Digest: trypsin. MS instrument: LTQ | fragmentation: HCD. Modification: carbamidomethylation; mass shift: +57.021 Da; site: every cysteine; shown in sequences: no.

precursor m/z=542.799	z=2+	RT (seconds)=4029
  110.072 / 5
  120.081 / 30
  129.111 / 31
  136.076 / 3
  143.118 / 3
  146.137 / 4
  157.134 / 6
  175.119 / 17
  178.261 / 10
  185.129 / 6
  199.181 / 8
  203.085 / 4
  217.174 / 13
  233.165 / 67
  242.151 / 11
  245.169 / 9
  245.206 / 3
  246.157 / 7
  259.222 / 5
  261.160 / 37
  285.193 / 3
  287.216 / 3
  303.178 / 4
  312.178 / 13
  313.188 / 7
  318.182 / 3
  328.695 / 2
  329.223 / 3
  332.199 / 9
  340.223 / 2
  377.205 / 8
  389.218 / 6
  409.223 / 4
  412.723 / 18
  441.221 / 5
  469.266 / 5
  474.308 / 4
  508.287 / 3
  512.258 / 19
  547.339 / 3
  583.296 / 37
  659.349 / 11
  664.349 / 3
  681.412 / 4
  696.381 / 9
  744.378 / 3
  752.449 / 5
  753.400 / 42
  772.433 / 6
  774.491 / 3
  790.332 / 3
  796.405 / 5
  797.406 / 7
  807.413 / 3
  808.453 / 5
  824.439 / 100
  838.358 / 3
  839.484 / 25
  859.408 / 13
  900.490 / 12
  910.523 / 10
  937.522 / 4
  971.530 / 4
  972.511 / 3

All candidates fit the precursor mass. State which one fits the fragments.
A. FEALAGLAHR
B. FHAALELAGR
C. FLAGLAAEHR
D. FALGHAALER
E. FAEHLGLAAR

Option C. Matched b and y ions by option: 4 for A, 4 for B, 15 for C, 8 for D and 4 for E.

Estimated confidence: 99%
Ions assigned: y1 (175.119) | y2 (312.178) | y3 (441.221) | y4 (512.258) | y5 (583.296) | y6 (696.381) | y7 (753.400) | y7(2+) (377.205) | y8 (824.439) | y8(2+) (412.723) | y9 (937.522) | y9(2+) (469.266) | b2 (261.160) | b3 (332.199) | b4 (389.218) | y8-17 (807.413) | a2 (233.165) | internal LA-28 (157.134) | internal LA (185.129) | internal LAG (242.151) | internal AGLA (313.188) | imm(H) (110.072) | imm(F) (120.081)